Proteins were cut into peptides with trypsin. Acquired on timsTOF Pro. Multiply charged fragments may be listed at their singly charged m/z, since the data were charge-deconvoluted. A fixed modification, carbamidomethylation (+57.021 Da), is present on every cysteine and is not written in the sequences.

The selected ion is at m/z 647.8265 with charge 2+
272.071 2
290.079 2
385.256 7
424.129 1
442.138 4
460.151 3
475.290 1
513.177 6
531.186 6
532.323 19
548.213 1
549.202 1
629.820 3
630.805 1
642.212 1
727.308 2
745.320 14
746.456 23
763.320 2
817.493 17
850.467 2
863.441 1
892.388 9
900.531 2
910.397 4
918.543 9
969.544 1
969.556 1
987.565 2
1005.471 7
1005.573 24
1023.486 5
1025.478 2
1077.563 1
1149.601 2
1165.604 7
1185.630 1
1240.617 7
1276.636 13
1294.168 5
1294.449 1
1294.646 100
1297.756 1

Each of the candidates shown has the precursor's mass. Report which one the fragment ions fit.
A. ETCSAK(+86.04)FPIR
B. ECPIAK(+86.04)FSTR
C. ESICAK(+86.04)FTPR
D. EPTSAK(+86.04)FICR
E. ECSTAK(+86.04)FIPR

Selected: E, ECSTAK(+86.04)FIPR. Ion types: b and y; matched: 8 for A, 3 for B, 2 for C, 1 for D and 11 for E.

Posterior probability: 90%
Explained peaks:
b2-18: 272.071
b2: 290.079
y3: 385.256
b4-18: 460.151
internal K(+86.04)FI: 475.290
b5-18: 531.186
y4: 532.323
b5: 549.202
b6-18: 745.320
y5: 746.456
y6: 817.493
b7-18: 892.388
y7-18: 900.531
b7: 910.397
y7: 918.543
y8-18: 987.565
b8-18: 1005.471
y8: 1005.573
b8: 1023.486
y9: 1165.604
p: 1294.646